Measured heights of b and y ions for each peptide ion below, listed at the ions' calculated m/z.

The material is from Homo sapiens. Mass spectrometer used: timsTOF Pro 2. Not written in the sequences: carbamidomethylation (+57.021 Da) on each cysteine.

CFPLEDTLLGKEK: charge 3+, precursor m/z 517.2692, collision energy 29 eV
(276.155, 60%) [y_2]
(308.106, 100%) [b_2]
(461.272, 52%) [y_4]
(516.782, 61%) [y_9²⁺]
(573.324, 62%) [y_10²⁺]
(574.356, 58%) [y_5]
(621.851, 80%) [y_11²⁺]
(687.440, 37%) [y_6]
(695.385, 61%) [y_12²⁺]
(788.488, 68%) [y_7]
(903.515, 29%) [y_8]
(1032.557, 42%) [y_9]
(1145.641, 41%) [y_10]

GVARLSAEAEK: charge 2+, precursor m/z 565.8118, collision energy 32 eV
(276.155, 47%) [y_2]
(347.193, 28%) [y_3]
(384.235, 37%) [b_4]
(476.235, 20%) [y_4]
(497.319, 20%) [b_5]
(547.272, 11%) [y_5]
(584.352, 24%) [b_6]
(634.304, 17%) [y_6]
(655.389, 34%) [b_7]
(747.388, 43%) [y_7]
(784.431, 100%) [b_8]
(855.468, 29%) [b_9]
(903.489, 5%) [y_8]
(974.527, 26%) [y_9]
(984.511, 41%) [b_10]

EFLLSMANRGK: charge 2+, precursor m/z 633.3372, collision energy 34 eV
(277.118, 52%) [b_2]
(390.202, 46%) [b_3]
(474.278, 36%) [y_4]
(545.315, 44%) [y_5]
(676.356, 100%) [y_6]
(763.388, 64%) [y_7]
(876.472, 30%) [y_8]
(906.439, 41%) [b_8]
(989.556, 30%) [y_9]

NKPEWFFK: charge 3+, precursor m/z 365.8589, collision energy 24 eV
(294.181, 100%) [y_2]
(441.250, 34%) [y_3]
(469.241, 29%) [b_4]
(627.329, 38%) [y_4]
(655.320, 46%) [b_5]
(756.372, 35%) [y_5]
(853.424, 25%) [y_6]

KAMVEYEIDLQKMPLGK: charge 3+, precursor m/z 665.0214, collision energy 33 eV
(337.207, 57%) [y_6²⁺]
(414.271, 25%) [y_4]
(430.248, 28%) [b_4]
(457.778, 100%) [y_8²⁺]
(515.292, 66%) [y_9²⁺]
(540.258, 35%) [b_9²⁺]
(545.312, 36%) [y_5]
(559.291, 32%) [b_5]
(571.834, 53%) [y_10²⁺]
(636.355, 45%) [y_11²⁺]
(673.407, 29%) [y_6]
(717.887, 48%) [y_12²⁺]
(722.354, 37%) [b_6]
(782.408, 35%) [y_13²⁺]
(790.397, 8%) [b_13²⁺]
(801.465, 33%) [y_7]
(831.942, 49%) [y_14²⁺]
(838.923, 29%) [b_14²⁺]
(851.397, 25%) [b_7]
(895.465, 58%) [b_15²⁺]
(897.462, 31%) [y_15²⁺]
(914.549, 48%) [y_8]
(932.981, 31%) [y_16²⁺]
(964.481, 4%) [b_8]
(1029.576, 20%) [y_9]
(1079.508, 33%) [b_9]
(1142.660, 15%) [y_10]
(1192.592, 17%) [b_10]
(1271.703, 28%) [y_11]
(1320.650, 28%) [b_11]
(1434.766, 8%) [y_12]

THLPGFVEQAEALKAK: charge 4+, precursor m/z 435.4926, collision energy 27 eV
(239.114, 44%) [b_2]
(346.245, 100%) [y_3]
(352.198, 44%) [b_3]
(459.329, 50%) [y_4]
(494.277, 81%) [y_9²⁺]
(506.272, 99%) [b_5]
(530.366, 49%) [y_5]
(617.346, 82%) [y_11²⁺]
(653.341, 83%) [b_6]
(730.446, 56%) [y_7]

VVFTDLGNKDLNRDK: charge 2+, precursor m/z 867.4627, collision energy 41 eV
(346.213, 100%) [b_3]
(532.284, 73%) [y_4]
(1059.554, 71%) [y_9]
(1089.557, 39%) [b_10]
(1172.638, 31%) [y_10]
(1287.665, 45%) [y_11]

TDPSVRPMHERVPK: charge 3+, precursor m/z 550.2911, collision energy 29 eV
(499.335, 15%) [y_4]
(575.319, 41%) [y_9²⁺]
(624.853, 50%) [y_10²⁺]
(668.369, 52%) [y_11²⁺]
(716.896, 100%) [y_12²⁺]
(765.437, 22%) [y_6]
(774.409, 33%) [y_13²⁺]
(884.429, 20%) [b_8]
(896.477, 13%) [y_7]
(993.530, 22%) [y_8]

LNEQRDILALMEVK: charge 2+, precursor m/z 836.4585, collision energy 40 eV
(228.134, 100%) [b_2]
(506.264, 83%) [y_4]
(619.348, 62%) [y_5]
(690.385, 15%) [y_6]
(756.363, 59%) [b_6]
(803.470, 34%) [y_7]
(916.554, 50%) [y_8]
(982.532, 27%) [b_8]
(1053.569, 65%) [b_9]
(1166.653, 52%) [b_10]
(1297.693, 85%) [b_11]
(1426.736, 71%) [b_12]
(1525.804, 17%) [b_13]

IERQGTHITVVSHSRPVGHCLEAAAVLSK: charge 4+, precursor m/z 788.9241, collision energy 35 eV
(411.714, 58%) [b_7²⁺]
(446.297, 55%) [y_4]
(468.257, 100%) [b_8²⁺]
(531.287, 71%) [y_10²⁺]
(568.315, 5%) [b_10²⁺]
(773.410, 16%) [b_14²⁺]
(788.451, 43%) [y_8]
(822.422, 43%) [b_7]
(847.954, 61%) [y_16²⁺]
(901.535, 22%) [y_9]
(916.483, 71%) [y_17²⁺]
(959.999, 73%) [y_18²⁺]
(1046.562, 40%) [b_19²⁺]
(1061.566, 48%) [y_10]
(1109.592, 26%) [y_21²⁺]
(1234.690, 33%) [b_11]

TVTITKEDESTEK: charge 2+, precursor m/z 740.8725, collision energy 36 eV
(377.203, 100%) [y_3]
(415.255, 95%) [b_4]
(593.278, 80%) [y_5]
(708.305, 87%) [y_6]
(837.347, 72%) [y_7]
(888.467, 99%) [b_8]
(965.442, 54%) [y_8]
(1017.510, 95%) [b_9]
(1066.490, 30%) [y_9]
(1179.574, 100%) [y_10]
(1280.622, 78%) [y_11]
(1379.690, 64%) [y_12]